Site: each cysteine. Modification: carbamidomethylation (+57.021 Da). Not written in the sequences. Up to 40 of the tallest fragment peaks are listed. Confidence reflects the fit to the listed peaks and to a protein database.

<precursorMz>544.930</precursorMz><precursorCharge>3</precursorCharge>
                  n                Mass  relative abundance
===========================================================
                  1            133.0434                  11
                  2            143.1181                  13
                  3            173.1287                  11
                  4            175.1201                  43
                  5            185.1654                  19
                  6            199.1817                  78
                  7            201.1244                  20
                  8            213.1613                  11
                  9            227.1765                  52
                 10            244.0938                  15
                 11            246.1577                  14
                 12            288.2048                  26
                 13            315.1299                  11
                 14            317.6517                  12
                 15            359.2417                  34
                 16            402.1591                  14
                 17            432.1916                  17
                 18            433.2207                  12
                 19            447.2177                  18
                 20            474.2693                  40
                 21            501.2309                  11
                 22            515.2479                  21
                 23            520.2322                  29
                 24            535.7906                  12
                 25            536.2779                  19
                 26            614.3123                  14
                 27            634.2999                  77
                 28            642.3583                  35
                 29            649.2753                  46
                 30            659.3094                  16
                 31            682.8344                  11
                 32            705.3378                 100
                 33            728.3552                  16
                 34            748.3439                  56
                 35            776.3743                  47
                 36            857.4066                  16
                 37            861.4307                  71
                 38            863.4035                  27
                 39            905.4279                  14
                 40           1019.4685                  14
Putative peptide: ISGQEVNEAACDIAR (confidence 0.99)
Mods: only the fixed ones | Elemental formula: C65H109N21O26S | Calculated mass: 1631.7573 Da | Share of listed intensity explained: 48% | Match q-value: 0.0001 | Protein: Betaine--homocysteine S-methyltransferase 1 (BHMT, Q93088) | Residues whose order the peaks leave open: I1-S2, G3-E5
Assignments: 133.04 is imm(C(cam)), 173.13 is a2, 175.12 is y1, 201.12 is b2, 244.09 is internal NE, 246.16 is y2, 315.13 is internal GQE, 317.65 is y5++, 359.24 is y3, 474.27 is y4, 501.23 is y9-H2O++, 515.25 is b5, 614.31 is b6, 634.30 is y5, 705.34 is y6, 728.36 is b7, 776.37 is y7, 857.41 is b8, 905.43 is y8, 1019.47 is y9

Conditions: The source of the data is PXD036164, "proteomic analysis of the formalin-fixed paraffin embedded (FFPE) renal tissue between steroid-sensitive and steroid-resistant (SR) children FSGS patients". The biological source of the sample is Homo sapiens. Conditions of this sample: material: kidney biopsy, formalin-fixed paraffin-embedded; clinical group: focal segmental glomerulosclerosis (children). Protein digestion was performed with trypsin. Instrument: Q Exactive HF, HCD.